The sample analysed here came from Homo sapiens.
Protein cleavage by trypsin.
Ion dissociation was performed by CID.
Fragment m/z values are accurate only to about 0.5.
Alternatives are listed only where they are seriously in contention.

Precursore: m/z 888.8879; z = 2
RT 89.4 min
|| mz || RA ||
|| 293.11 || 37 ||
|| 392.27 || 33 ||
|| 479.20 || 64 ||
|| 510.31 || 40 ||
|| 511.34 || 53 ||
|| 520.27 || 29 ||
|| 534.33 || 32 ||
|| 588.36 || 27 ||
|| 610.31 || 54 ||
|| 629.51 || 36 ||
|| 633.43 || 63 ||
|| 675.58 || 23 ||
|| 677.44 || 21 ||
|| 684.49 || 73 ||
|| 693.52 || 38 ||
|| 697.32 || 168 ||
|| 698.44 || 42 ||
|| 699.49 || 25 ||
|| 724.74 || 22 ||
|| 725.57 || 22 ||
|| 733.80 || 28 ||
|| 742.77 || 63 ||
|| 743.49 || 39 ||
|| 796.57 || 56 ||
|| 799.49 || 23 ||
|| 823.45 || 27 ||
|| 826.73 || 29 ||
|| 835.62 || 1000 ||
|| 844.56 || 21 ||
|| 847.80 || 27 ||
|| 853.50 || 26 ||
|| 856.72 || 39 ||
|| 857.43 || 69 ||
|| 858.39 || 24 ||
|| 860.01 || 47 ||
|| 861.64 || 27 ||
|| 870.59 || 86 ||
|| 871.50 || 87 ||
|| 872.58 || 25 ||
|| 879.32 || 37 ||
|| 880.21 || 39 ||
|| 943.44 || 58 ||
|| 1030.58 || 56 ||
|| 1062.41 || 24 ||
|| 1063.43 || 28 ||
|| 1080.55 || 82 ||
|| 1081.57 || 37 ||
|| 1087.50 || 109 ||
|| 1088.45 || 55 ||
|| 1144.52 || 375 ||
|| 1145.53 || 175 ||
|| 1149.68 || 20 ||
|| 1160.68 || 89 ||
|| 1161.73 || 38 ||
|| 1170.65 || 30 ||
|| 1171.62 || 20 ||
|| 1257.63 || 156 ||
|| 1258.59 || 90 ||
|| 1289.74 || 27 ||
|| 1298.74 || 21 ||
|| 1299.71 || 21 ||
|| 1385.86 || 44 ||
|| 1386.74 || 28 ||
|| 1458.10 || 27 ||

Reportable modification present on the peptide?
Yes, the peptide bears oxidation on M9 and carbamidomethylation on C15.

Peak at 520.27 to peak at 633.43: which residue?
The observed gap, 113.16, agrees with the residue mass of leucine or isoleucine (L/I), 113.08.

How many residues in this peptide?
Peptide length = 16 residues.

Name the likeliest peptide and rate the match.
YEVQLGGSM[Oxidation]VSMSGC[Carbamidomethyl]R - almost certain, 99%

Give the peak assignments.
293.11 b2, 479.20 y4, 520.27 b4, 610.31 y5, 629.51 y12++, 633.43 b5, 697.32 y6, 698.44 y6 iso1, 943.44 y8, 1030.58 y9, 1080.55 b10, 1081.57 b10 iso1, 1087.50 y10, 1088.45 y10 iso1, 1144.52 y11, 1145.53 y11 iso1, 1149.68 b11-H2O, 1257.63 y12, 1258.59 y12 iso1, 1298.74 b12, 1299.71 b12 iso1

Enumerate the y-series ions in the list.
y4, y5, y6, y8, y9, y10, y11 and y12.

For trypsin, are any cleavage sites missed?
No, none.

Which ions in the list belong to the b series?
b2, b4, b5, b10 and b12.